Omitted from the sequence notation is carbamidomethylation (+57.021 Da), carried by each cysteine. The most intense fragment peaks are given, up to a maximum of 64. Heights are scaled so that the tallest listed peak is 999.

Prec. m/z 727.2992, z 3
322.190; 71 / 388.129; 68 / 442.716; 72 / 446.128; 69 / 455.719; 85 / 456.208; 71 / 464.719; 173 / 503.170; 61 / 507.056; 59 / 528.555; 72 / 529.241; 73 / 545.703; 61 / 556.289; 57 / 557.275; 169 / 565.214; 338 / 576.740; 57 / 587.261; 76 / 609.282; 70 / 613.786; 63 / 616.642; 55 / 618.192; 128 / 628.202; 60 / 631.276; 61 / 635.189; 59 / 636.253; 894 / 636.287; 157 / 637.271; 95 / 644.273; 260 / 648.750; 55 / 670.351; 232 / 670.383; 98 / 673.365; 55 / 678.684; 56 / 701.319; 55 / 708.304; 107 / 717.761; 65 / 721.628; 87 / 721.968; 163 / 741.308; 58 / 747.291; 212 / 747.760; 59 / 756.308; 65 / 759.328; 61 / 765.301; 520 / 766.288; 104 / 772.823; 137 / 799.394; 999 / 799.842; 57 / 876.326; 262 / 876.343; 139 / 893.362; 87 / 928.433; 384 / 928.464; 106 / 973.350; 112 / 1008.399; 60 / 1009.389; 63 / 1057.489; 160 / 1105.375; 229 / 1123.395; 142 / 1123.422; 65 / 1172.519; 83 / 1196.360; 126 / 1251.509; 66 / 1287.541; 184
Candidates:
#1 GIRDDIEEEDDQEAY(ph)FR: 0.99
Elemental formula: C88H131N24O39P
Calculated mass: 2178.8743 Da
Intensity explained: 66%
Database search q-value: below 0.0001
Source protein: ATP-dependent RNA helicase DDX42 (DDX42, Q86XP3)
Explained peaks: 322.190: y2, 455.719: b8-H2O^2, 456.208: b8-NH3^2, 464.719: b8^2, 529.241: b9^2, 557.275: b5, 565.214: y3, 636.253: y4, 644.273: b11^2, 670.351: b6, 708.304: b12^2, 721.628: parent-NH3^3, 721.968: parent-NH3^3 13C, 747.291: y5-H2O, 765.301: y5, 772.823: b13^2, 799.394: b7, 799.842: b14-NH3^2, 876.326: y6-NH3, 893.362: y6, 928.433: b8, 1008.399: y7, 1057.489: b9, 1123.422: y8, 1172.519: b10, 1287.541: b11

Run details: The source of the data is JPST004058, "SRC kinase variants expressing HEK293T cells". In terms of species, the sample is from Homo sapiens. Protease for the digest: trypsin.